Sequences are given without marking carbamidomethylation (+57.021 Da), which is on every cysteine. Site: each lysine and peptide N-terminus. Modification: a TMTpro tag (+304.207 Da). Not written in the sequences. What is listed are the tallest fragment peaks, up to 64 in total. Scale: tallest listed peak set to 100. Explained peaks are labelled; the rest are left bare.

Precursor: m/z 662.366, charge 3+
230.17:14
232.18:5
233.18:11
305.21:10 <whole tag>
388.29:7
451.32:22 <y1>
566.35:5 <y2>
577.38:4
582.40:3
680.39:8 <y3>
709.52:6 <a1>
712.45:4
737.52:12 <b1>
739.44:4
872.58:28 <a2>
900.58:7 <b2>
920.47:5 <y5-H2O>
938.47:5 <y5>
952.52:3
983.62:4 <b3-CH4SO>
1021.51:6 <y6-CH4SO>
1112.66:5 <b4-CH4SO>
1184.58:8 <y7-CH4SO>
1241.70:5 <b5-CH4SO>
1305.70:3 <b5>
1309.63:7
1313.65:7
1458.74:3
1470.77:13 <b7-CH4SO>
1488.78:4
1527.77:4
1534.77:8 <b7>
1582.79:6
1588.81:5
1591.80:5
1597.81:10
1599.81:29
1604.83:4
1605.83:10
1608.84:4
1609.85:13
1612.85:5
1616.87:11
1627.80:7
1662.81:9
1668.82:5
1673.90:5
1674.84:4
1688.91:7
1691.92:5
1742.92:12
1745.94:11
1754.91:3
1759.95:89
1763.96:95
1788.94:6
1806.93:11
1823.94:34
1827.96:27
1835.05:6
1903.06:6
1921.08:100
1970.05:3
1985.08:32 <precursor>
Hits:
  KYM[+15.9949]EENDK (0.90)
Modified residues: oxidation on M3
Formula: C68[13C]21H144N14[15N]6O27S
Share of listed intensity explained: 23%
Bond coverage: 6 of 7
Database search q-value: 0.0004
From protein: Endoplasmic reticulum transmembrane protein (BCAP31, A0A9F2Q2P5)
Precursor neutral mass: 1984.076 Da
Order not fixed by the main ion series: none

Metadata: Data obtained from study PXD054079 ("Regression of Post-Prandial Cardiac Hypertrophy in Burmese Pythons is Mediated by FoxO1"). The sample was obtained from Python bivittatus. Protease: trypsin. Instrument for these spectra: Q Exactive HF-X. Fragment m/z values are singly charged equivalents where a charge could be assigned, and as recorded otherwise.